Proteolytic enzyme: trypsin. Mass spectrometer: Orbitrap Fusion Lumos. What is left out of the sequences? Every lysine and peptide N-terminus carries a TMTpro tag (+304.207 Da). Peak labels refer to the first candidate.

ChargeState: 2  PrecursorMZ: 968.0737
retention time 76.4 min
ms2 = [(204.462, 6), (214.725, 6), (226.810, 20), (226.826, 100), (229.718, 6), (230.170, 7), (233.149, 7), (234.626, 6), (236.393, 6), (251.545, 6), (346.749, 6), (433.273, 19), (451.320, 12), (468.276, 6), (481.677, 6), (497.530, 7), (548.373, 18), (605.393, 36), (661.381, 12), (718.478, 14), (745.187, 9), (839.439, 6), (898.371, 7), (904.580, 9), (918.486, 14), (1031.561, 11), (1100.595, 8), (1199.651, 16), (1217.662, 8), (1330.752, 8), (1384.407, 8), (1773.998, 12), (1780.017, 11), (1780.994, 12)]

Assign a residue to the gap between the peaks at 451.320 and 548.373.
The residue mass of proline (P) is 97.053, which matches the gap of 97.053.

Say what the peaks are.
605.393 y3, 433.273 b1, 548.373 y2, 1199.651 b8-H2O, 718.478 y4, 918.486 b5, 661.381 b3, 451.320 y1, 1031.561 b6, 904.580 y6, 1217.662 b8, 1330.752 b9, 1100.595 b7-H2O

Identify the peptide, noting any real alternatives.
QIDQELSVLGPK
Estimated confidence: 99%
Next best: nothing close

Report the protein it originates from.
Peptidyl-dipeptidase (dcp, Q6MII6), residues 160 to 171.